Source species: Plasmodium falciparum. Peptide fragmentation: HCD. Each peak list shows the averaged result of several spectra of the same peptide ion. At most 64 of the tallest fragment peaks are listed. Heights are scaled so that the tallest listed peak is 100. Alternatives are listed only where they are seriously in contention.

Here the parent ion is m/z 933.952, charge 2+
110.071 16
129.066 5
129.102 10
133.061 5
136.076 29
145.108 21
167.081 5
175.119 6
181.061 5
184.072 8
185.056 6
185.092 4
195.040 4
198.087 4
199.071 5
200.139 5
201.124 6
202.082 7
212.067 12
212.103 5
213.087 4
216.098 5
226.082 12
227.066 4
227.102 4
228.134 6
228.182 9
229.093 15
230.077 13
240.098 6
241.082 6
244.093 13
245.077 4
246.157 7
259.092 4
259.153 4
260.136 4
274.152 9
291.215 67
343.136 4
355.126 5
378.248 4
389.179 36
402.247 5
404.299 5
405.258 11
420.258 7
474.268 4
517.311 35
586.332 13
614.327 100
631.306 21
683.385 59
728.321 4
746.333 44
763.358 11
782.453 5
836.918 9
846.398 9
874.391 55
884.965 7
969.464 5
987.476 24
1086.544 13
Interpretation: (itraq4)-EDLEDQIVPS(ph)PEK(itraq4) (confidence 0.99)
PTMs: an iTRAQ 4-plex tag on the N-terminus, phosphorylation on S10 and an iTRAQ 4-plex tag on K13
Formula: C72[13C]6H128N17[15N]2O31P
Explained intensity: 57%
Cleavages seen: 10 of 12
Peak labels:
  291.215 y1
  683.385 y5-H3PO4
  874.391 b6
  746.333 b5
  389.179 b2
  517.311 y3
  987.476 b7
  631.306 b4
  145.108 tag ion
  244.093 int. DQ
  586.332 y4-H3PO4
  1086.544 b8
  763.358 y5-H2O
  274.152 b1
  846.398 a6
  420.258 y2
  884.965 p-H3PO4^2
  246.157 a1
  402.247 y2-H2O
  216.098 int. DQ-CO
  782.453 y6-H3PO4
  969.464 b7-H2O
  245.077 int. ED
  227.066 int. ED-H2O
  474.268 a3
  227.102 int. PE
  728.321 b5-H2O